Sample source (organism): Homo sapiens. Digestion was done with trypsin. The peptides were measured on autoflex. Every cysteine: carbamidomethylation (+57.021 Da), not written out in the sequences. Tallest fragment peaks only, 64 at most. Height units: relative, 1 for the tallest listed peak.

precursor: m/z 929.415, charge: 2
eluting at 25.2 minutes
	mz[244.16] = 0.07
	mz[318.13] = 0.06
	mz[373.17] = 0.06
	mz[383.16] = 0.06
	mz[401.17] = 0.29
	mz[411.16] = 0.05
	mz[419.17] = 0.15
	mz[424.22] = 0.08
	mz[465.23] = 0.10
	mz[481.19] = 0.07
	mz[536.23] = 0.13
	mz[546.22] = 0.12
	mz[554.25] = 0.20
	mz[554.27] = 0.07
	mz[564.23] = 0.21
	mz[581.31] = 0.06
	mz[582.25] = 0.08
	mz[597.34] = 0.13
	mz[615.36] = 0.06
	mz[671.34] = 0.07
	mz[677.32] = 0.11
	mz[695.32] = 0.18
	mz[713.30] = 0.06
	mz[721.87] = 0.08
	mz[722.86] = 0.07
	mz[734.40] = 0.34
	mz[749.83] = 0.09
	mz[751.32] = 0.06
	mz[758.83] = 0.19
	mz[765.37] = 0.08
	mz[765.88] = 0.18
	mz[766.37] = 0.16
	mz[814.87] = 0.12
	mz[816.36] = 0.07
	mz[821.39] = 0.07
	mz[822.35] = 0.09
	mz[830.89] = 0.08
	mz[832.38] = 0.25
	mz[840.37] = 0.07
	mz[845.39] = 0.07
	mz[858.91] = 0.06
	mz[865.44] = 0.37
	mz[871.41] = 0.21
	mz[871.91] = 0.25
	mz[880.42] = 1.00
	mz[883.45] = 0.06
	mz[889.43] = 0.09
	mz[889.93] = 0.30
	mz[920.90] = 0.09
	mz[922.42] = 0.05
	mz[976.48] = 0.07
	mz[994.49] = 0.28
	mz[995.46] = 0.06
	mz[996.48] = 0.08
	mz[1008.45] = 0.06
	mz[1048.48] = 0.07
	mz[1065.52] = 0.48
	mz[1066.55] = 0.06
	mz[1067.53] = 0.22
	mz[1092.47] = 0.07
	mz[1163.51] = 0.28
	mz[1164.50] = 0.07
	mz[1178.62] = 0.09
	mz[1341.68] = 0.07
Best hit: TESTYLAEMHRQS(+79.97)PK
Match confidence: 99%
Modified residues: phosphorylation on S13
Molecular formula: C75H121N22O29PS
Monoisotopic mass: 1856.8128 Da
Explained intensity: 62%
Bonds covered: 9 of 14
Taxon: Homo sapiens
Ions assigned:
244.16 y2
318.13 b3
401.17 b4-H2O
411.16 y3
419.17 b4
465.23 internal STYL
554.25 a5
564.23 b5-H2O
582.25 b5
597.34 y5-H3PO4
671.34 y11-H3PO4 2+
677.32 b6-H2O
695.32 b6
721.87 y12-H3PO4 2+
734.40 y6-H3PO4
758.83 b13-H3PO4 2+
765.37 y13-H3PO4 2+
766.37 b7
832.38 y6
865.44 y7-H3PO4
880.42 p-H3PO4 2+
920.90 p-NH3 2+
994.49 y8-H3PO4
1008.45 b9-H2O
1065.52 y9-H3PO4
1092.47 y8
1163.51 b10
1178.62 y10-H3PO4
1341.68 y11-H3PO4